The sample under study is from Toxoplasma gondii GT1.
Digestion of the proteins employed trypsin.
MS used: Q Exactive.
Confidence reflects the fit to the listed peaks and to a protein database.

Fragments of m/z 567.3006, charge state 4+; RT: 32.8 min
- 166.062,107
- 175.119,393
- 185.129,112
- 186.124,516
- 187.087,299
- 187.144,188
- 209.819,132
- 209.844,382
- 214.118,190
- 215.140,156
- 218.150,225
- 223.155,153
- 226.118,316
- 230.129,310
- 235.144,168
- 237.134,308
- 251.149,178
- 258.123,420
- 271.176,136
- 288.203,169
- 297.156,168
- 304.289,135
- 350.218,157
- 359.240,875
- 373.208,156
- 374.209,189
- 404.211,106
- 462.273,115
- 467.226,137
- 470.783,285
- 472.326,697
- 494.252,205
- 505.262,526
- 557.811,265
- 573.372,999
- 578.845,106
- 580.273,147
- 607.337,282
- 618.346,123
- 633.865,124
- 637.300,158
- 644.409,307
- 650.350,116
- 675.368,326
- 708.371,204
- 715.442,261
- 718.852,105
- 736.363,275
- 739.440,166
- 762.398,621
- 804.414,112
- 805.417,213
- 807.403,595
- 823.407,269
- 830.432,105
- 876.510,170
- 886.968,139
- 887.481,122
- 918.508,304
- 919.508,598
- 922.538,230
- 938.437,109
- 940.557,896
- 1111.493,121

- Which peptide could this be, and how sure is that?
  AWVHLTDC(+57.02)QSKPQAATLALR (near certain, 99%)

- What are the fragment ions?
  y1 (175.119), int LA (185.129), int LT-CO (187.144), int LT (215.140), int HL-CO (223.155), int PQ (226.118), a2 (230.129), int VH (237.134), int HL (251.149), b2 (258.123), y2-NH3 (271.176), y2 (288.203), int PQA (297.156), int VHL (350.218), y3 (359.240), y9-NH3²⁺ (462.273), int HLTD (467.226), y9²⁺ (470.783), y4 (472.326), b4 (494.252), y5 (573.372), b5 (607.337), y12-NH3²⁺ (633.865), y6 (644.409), y7 (715.442), b7 (823.407), y15²⁺ (830.432), y16²⁺ (886.968), y9-H2O (922.538), y9 (940.557), b9 (1111.493)

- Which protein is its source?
  Eukaryotic translation initiation factor 3 subunit C (TGGT1_294620, A0A125YXE7), residues 487 to 506.